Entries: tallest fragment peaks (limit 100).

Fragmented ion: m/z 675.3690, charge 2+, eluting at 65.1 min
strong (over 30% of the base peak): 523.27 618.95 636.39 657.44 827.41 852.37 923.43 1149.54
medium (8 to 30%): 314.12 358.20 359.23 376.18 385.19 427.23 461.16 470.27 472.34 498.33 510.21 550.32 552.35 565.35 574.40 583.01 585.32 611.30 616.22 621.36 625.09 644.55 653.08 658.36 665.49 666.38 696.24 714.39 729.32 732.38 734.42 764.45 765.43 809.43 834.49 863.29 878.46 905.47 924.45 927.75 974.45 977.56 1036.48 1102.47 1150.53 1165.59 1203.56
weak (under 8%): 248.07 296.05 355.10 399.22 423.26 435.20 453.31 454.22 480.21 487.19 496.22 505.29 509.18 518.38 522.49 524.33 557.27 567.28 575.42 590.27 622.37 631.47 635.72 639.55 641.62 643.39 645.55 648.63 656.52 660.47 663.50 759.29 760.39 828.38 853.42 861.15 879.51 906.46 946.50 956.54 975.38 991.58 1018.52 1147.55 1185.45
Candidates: {"ALEIASEIFQTK": 0.99}
Modified residues: none
Chemical formula: C61H100N14O20
Theoretical neutral mass: 1348.7238 Da
Error: -0.3 ppm
Intensity explained: 52%
Bonds covered: 10 of 11
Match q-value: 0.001
Measured neutral mass: 1348.723 Da
Peak annotations: y2 at 248.07, b3-H2O at 296.05, b3 at 314.12, y3-H2O at 358.20, y3 at 376.18, a4 at 399.22, b4 at 427.23, a5 at 470.27, b5-H2O at 480.21, b5 at 498.33, y4-H2O at 505.29, y4 at 523.27, y4 isotope at 524.33, a6 at 557.27, b6-H2O at 567.28, b6 at 585.32, y5 at 636.39, p-H2O²⁺ at 666.38, b7-H2O at 696.24, b7 at 714.39, y6 at 765.43, b8-H2O at 809.43, b8 at 827.41, b8 isotope at 828.38, y7 at 852.37, y7 isotope at 853.42, y8-H2O at 905.47, y8 at 923.43, y8 isotope at 924.45, a9 at 946.50, b9-H2O at 956.54, b9 at 974.45, b9 isotope at 975.38, y9-H2O at 1018.52, y9 at 1036.48, b10 at 1102.47, y10-H2O at 1147.55, y10 at 1165.59, b11 at 1203.56

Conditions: Proteolysis: trypsin. MS/MS on LTQ Orbitrap Velos, fragmentation by CID. Low-resolution MS/MS; allow 0.5 m/z on fragment masses.